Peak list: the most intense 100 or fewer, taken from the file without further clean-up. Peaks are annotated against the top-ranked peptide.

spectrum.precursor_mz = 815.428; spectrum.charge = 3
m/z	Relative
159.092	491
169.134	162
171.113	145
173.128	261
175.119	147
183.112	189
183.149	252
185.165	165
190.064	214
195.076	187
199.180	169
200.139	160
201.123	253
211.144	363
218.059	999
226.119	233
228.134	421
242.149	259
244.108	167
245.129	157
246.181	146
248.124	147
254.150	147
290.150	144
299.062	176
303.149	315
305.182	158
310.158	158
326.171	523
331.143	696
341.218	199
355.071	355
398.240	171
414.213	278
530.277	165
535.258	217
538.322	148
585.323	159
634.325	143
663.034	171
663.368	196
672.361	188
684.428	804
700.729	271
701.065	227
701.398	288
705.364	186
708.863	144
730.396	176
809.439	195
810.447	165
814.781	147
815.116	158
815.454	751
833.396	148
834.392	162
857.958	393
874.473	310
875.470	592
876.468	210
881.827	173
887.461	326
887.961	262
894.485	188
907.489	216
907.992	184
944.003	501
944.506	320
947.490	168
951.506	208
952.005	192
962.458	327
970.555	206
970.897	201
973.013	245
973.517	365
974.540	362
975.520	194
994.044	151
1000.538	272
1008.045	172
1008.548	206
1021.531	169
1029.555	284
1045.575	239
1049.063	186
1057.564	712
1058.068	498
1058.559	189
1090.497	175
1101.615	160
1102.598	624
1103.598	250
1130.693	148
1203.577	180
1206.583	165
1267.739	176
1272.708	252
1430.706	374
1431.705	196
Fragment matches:
218.059	b2
684.428	y6
1057.564	y20²⁺
331.143	b3
326.171	int(PLD)
944.003	y17²⁺
1058.068	y20²⁺ M+1
228.134	int(GIG)
887.461	y16²⁺
944.506	y17²⁺ M+1
303.149	a3
1000.538	y18²⁺
887.961	y16²⁺ M+1
190.064	a2
341.218	int(IGGI)
1049.063	y20-NH3²⁺
1267.739	y11
1130.693	y10
538.322	int(PLDLV)
246.181	y2
Best hit: C(cam)GIGGILSC(cam)GTTHTFVVPLDLVK
Match confidence: 0.99
Modifications: carbamidomethylation on C1 and carbamidomethylation on C9
Elemental formula: C108H178N28O32S2
Cleavages seen: 9 of 22
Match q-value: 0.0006
Taxon: Drosophila melanogaster
Precursor neutral mass: 2443.262 Da
Cleavage: one end was not made by the enzyme
Order taken from the database: C1-G2, S8-T12, T14-V17, P18-L21, V22-K23

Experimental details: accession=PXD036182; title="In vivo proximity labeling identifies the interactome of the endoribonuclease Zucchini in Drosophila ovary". Organism(s): Drosophila melanogaster. Sample conditions: material: ovary; genotype: transgenic Zucchini-TurboID; treatment: bait: Zucchini-TurboID; extract: streptavidin-enriched biotinylated peptides. The sample was digested using trypsin. Peptides were fragmented with HCD and the spectra were recorded on Orbitrap Eclipse.